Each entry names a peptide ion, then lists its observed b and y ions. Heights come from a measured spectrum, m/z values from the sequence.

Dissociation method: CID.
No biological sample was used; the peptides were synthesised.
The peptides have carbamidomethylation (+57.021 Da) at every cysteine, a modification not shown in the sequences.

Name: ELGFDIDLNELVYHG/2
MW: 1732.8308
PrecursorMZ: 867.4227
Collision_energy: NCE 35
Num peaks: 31
243.13 1 b2
300.16 14 b3
376.16 145 y3
416.20 1 y7++
447.22 23 b4
475.23 271 y4
530.26 20 y9++
562.25 54 b5
586.80 7 y10++
588.31 139 y5
644.31 14 y11++
675.33 112 b6
717.36 142 y6
746.36 66 y13++
790.36 69 b7
802.90 27 y14++
829.91 110 b14++
831.40 418 y7
903.45 68 b8
944.48 261 y8
1017.49 45 b9
1059.51 999 y9
1146.53 33 b10
1172.59 312 y10
1259.62 114 b11
1287.62 438 y11
1358.68 69 b12
1434.69 33 y12
1491.71 87 y13
1521.75 15 b13
1604.80 1 y14

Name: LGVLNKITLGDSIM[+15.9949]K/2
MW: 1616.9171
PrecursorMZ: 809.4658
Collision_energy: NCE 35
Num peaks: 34
270.18 87 b3
294.15 139 y2
383.27 48 b4
390.20 6 y7++
407.23 42 y3
420.27 5 b8++
494.26 522 y4
497.27 101 y9++
497.31 101 b5
505.32 5 b10++
561.32 24 y10++
606.35 36 b12++
609.29 141 y5
618.34 107 y11++
625.40 206 b6
666.31 657 y6
674.88 251 y12++
724.41 103 y13++
738.49 659 b7
752.92 88 y14++
779.40 525 y7
839.53 222 b8
880.44 999 y8
952.62 440 b9
993.53 826 y9
1009.64 103 b10
1121.62 316 y10
1124.67 615 b11
1211.70 69 b12
1235.67 279 y11
1324.78 192 b13
1348.75 50 y12
1447.82 1 y13
1471.82 58 b14

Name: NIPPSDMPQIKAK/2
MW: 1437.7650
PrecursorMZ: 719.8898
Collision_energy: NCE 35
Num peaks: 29
218.15 2 y2
228.13 5 b2
325.19 4 b3
346.24 5 y3
408.24 1 y7++
422.24 2 b4
459.33 13 y4
509.27 5 b5
509.27 5 y9++
557.80 3 y10++
587.39 9 y5
606.33 999 y11++
611.32 6 b11++
624.30 24 b6
646.84 6 b12++
662.87 30 y12++
684.44 14 y6
755.34 6 b7
815.48 26 y7
852.39 20 b8
930.51 5 y8
980.45 3 b9
1017.54 2 y9
1093.53 6 b10
1114.59 16 y10
1211.65 48 y11
1221.63 4 b11
1292.67 8 b12
1324.73 1 y12

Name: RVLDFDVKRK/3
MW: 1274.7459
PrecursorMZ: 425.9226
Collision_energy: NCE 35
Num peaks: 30
128.59 1 b2++
147.11 11 y1
185.13 3 b3++
216.16 15 y3++
242.65 2 b4++
265.69 891 y4++
303.21 93 y2
316.18 1 b5++
323.21 35 y5++
369.26 17 b3
373.70 5 b6++
396.74 999 y6++
423.23 1 b7++
431.31 100 y3
454.25 4 y7++
484.29 851 b4
487.28 1 b8++
510.80 5 y8++
530.38 58 y4
560.33 16 y9++
565.33 45 b9++
631.36 29 b5
645.40 27 y5
746.38 441 b6
792.47 3 y6
845.45 13 b7
907.50 1 y7
973.55 5 b8
1020.58 1 y8
1119.65 1 y9

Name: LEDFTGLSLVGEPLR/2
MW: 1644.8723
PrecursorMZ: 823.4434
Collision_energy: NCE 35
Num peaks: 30
243.13 11 b2
288.20 5 y2
358.16 42 b3
385.26 336 y3
392.24 6 y7++
492.30 1 y9++
505.23 28 b4
514.30 281 y4
571.32 999 y5
571.33 999 y11++
606.28 58 b5
663.30 44 b6
670.39 430 y6
702.38 20 y13++
766.90 11 y14++
776.38 227 b7
783.47 199 y7
863.41 56 b8
870.50 583 y8
976.50 140 b9
983.59 105 y9
1040.61 384 y10
1075.57 425 b10
1132.59 188 b11
1141.66 212 y11
1261.63 311 b12
1288.73 42 y12
1358.68 3 b13
1403.75 69 y13
1471.77 41 b14

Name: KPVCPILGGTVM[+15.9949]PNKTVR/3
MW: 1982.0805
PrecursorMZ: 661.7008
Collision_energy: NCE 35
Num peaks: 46
226.15 65 b2
243.13 53 b4++
252.17 23 y4++
274.19 56 y2
291.66 19 b5++
309.19 24 y5++
325.22 54 b3
348.20 32 b6++
357.72 255 y6++
375.24 126 y3
431.23 149 y7++
433.25 92 b8++
480.77 142 y8++
485.25 187 b4
503.33 232 y4
512.29 108 b10++
531.29 189 y9++
559.80 238 y10++
582.31 142 b5
588.31 272 y11++
617.37 460 y5
635.34 623 b12++
683.86 106 b13++
695.39 191 b6
701.40 155 y13++
714.43 966 y6
740.89 296 b14++
749.92 643 y14++
808.47 300 b7
829.94 999 y15++
855.46 190 b16++
861.46 615 y7
865.50 183 b8
879.47 459 y16++
904.99 242 b17++
922.52 67 b9
928.00 707 y17++
960.53 98 y8
1023.57 151 b10
1061.58 83 y9
1118.60 47 y10
1122.63 79 b11
1175.62 135 y11
1269.67 41 b12
1288.70 38 y12
1498.84 13 y14